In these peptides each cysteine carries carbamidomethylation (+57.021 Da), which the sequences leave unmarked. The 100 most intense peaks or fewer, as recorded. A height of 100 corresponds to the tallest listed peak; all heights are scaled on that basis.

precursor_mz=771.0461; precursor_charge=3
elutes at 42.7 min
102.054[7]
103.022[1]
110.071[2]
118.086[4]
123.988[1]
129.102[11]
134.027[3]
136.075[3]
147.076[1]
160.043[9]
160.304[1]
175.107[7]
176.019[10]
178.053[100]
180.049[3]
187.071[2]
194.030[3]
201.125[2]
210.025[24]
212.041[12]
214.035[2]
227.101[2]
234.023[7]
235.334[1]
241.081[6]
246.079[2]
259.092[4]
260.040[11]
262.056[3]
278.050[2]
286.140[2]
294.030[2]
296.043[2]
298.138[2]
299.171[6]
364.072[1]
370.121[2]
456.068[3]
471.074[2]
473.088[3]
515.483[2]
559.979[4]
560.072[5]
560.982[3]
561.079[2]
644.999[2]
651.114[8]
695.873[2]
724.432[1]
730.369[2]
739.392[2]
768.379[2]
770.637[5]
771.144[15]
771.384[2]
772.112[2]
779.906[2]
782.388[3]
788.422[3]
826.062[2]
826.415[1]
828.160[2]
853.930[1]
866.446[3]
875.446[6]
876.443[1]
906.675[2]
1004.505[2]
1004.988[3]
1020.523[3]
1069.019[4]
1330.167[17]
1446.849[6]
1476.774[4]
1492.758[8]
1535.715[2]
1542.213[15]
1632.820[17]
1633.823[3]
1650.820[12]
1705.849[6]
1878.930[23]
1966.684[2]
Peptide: SSPGKPPRLVGGPM[+15.9949]DASVEEEGV (confidence 75%); SSP[+15.9949]GKPPRLVGGPMDASVEEEGV (confidence 10%)
The fragments leave the site open.
Protein match: Cystatin-C (CST3, P01034)
Fragment matches (best match): 102.054 (imm E), 118.086 (y1), 147.076 (a2), 175.107 (y2), 286.140 (y3-H2O), 782.388 (b16 2+), 866.446 (b18-H2O 2+), 875.446 (b18 2+), 1004.505 (b20 2+), 1020.523 (y20 2+), 1069.019 (b21 2+), 1492.758 (b15), 1632.820 (b17-H2O), 1633.823 (b17-H2O 13C), 1650.820 (b17), 1878.930 (b19)

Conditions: The material is from Homo sapiens. FACS-sorted cells collected in 6 M guanidine HCl, freeze-thawed, 80% acetonitrile precipitation, aqueous phase SPE, reduction and alkylation; nano LC-MS/MS on Q Exactive Plus, data-dependent acquisition, PEAKS search. Sample details: strain: hGLU-Venus ileal organoid line; material: FACS-sorted cells from ileal organoids; genotype: Venus knock-in at proglucagon locus; extract: peptide extract (acetonitrile precipitation, SPE, reduced and alkylated). Digestion protocol: none (no protease).